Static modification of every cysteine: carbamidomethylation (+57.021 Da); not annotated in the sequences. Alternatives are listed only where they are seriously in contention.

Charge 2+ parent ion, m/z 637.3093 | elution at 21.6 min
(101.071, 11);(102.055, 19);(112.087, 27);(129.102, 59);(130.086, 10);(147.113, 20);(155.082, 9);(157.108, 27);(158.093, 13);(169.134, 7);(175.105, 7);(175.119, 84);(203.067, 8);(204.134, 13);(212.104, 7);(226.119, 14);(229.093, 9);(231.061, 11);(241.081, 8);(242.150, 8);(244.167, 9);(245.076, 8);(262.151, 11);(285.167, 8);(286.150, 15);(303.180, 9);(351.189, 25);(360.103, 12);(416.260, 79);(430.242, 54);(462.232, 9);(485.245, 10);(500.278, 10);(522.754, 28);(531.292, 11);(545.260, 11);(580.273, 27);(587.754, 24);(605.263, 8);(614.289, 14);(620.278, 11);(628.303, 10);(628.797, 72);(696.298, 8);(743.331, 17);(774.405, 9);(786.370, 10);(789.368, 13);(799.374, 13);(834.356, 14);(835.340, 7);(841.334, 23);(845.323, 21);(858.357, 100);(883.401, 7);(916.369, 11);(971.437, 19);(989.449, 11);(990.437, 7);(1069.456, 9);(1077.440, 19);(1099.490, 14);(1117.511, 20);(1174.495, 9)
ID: RQAEEEDLQR
Match confidence: firm, 99%
Elemental formula: C50H84N18O21; Theoretical neutral mass: 1272.6058 Da; Source protein: Rabenosyn-5 (RBSN, Q9H1K0); Location: 510-519; Observed mass: 1272.604 Da; Stretches of unproven order: A3-E4
Fragment annotation: 101.071 = imm(Q) | 102.055 = imm(E) | 112.087 = imm(R-NH3) | 157.108 = y1-H2O | 158.093 = y1-NH3 | 175.119 = y1 | 242.150 = internal-LQ | 245.076 = internal-ED | 285.167 = b2 | 286.150 = y2-NH3 | 303.180 = y2 | 416.260 = y3 | 485.245 = b4 | 531.292 = y4 | 614.289 = b5 | 628.303 = precursor-H2O^2 | 628.797 = precursor-NH3^2 | 743.331 = b6 | 789.368 = y6 | 841.334 = b7-NH3 | 858.357 = b7 | 971.437 = b8 | 989.449 = y8 | 1099.490 = b9 | 1117.511 = y9
Looks chimeric with: VPGGEQEDAESR [z=2] - 262.151 = y2 | 462.232 = y4 | 834.356 = y7 | 1077.440 = y10 | 1174.495 = y11

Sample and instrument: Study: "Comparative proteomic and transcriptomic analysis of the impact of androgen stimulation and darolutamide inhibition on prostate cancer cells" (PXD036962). The sample was taken from Homo sapiens. Sample details: strain: VCaP; material: prostate cancer cell line. Peptides were generated by digestion with trypsin. Spectra were acquired by HCD fragmentation; the instrument was Q Exactive Plus.